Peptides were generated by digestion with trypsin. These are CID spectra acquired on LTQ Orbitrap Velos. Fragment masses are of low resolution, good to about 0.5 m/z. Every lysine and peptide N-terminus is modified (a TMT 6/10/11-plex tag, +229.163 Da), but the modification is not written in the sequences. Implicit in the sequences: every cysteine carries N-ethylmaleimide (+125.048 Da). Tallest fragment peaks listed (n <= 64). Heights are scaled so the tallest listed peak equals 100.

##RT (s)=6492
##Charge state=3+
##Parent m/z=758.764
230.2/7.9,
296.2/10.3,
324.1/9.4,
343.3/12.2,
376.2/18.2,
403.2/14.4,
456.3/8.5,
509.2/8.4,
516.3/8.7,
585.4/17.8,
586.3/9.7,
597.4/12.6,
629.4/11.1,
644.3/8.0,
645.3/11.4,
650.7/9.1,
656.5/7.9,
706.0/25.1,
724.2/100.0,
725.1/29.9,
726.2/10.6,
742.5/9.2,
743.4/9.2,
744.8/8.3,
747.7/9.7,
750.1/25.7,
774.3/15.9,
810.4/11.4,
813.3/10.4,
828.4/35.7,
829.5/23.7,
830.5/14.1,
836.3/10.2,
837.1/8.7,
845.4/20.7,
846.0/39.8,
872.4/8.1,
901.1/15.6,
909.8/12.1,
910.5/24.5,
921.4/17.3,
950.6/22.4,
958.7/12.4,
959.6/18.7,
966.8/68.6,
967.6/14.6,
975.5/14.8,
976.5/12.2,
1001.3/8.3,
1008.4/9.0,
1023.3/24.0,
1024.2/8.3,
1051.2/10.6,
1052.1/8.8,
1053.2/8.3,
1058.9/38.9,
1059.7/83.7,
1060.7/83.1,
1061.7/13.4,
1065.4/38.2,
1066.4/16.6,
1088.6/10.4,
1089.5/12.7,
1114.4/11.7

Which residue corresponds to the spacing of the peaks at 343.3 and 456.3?
It works out to 113.0, which fits leucine or isoleucine (L/I) (residue mass 113.1).

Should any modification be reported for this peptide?
No.

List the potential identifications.
LLEAGDFICQALNRK
Est. probability: 0.99
Alternatives: -

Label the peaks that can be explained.
| m/z | ion |
|---|---|
| 376.2 | y1 |
| 958.7 | y6 |
| 724.2 | y9++ |
| 845.4 | y12++ |
| 966.8 | y14++ |
| 343.3 | b1 |
| 456.3 | b2 |
| 585.4 | b3 |
| 656.5 | b4 |
| 828.4 | b6 |
| 975.5 | b7 |
| 1088.6 | b8 |
| 629.4 | y3-NH3 |
| 810.4 | b6-H2O or y11++ |
| 829.5 | b6 isotope |

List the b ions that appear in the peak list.
b1, b2, b3, b4, b6, b7 and b8.

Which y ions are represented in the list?
y1, y6, y9, y12 and y14.

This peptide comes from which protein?
Hydroxymethylglutaryl-CoA lyase, mitochondrial (Hmgcl, P38060), residues 299 to 313.

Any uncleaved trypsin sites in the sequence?
Missed cleavages: 1; C-terminal to R14.